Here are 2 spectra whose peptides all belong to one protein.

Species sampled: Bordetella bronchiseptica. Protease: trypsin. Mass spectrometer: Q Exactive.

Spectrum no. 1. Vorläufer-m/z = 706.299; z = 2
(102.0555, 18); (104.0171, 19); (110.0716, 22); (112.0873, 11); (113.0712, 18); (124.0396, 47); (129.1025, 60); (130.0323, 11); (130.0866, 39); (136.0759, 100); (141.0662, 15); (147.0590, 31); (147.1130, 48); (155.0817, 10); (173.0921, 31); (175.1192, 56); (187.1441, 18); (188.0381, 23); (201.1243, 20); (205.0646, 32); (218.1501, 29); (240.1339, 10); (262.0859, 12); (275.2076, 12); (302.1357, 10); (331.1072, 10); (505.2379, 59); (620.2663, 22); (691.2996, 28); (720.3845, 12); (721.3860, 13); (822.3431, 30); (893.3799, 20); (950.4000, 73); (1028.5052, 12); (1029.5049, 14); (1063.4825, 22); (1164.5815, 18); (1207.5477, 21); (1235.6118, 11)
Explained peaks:
y1 +R	175.1192
y5	505.2379
y6 +D	620.2663
y7 +A	691.2996
y8 +M	822.3431
y9 +A	893.3799
y10 +G	950.4000
y11 +L	1063.4825
y13 +GS	1207.5477
b2 +GM(ox)	205.0646
b3 +G	262.0859
b2-CH4SO	141.0662
b4-H2O	331.1072
R-NH3 immonium	112.0873
Suggested sequence: GM(ox)GSLGAMADGSADR (99%)

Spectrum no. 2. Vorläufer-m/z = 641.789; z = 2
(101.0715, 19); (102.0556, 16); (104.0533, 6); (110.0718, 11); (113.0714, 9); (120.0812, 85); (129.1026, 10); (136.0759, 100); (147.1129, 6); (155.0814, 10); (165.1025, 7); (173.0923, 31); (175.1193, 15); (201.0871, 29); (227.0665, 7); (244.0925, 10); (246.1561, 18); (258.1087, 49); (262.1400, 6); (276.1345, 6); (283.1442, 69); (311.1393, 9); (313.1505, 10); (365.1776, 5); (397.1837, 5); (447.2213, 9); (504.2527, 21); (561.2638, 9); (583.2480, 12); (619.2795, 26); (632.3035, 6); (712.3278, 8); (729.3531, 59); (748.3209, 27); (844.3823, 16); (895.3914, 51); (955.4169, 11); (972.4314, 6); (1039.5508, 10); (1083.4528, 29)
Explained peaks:
y1 +K	147.1129
y2 +D	262.1400
y4 +NA	447.2213
y5 +N	561.2638
y6 +A	632.3035
y7 +P	729.3531
y7 2+	365.1776
y8 +D	844.3823
y9 +Q	972.4314
b2 +YF	311.1393
y1-H2O	129.1026
y7-NH3	712.3278
y9-NH3	955.4169
a2	283.1442
int(QD)	244.0925
int(FQ)	276.1345
int(PANN)	397.1837
int(PANNAD)	583.2480
Q immonium	101.0715
F immonium	120.0812
Y immonium	136.0759
Suggested sequence: YFQDPANNADK (99%)
Another precursor seems to contribute: AEGMFEDNNTR [z=2] - y1 175.1193, b2 201.0871, b3 258.1087, y4 504.2527, y5 619.2795, y6 748.3209, y7 895.3914, y9 1083.4528

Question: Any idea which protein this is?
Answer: Inosine-5'-monophosphate dehydrogenase (guaB, A0ABR4REA7).

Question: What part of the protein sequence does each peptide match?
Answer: GMGSLGAMADGSADR (385-399), YFQDPANNADK (400-410).

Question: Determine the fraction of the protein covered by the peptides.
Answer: The peptides cover 26 of the 486 residues, i.e. 5%.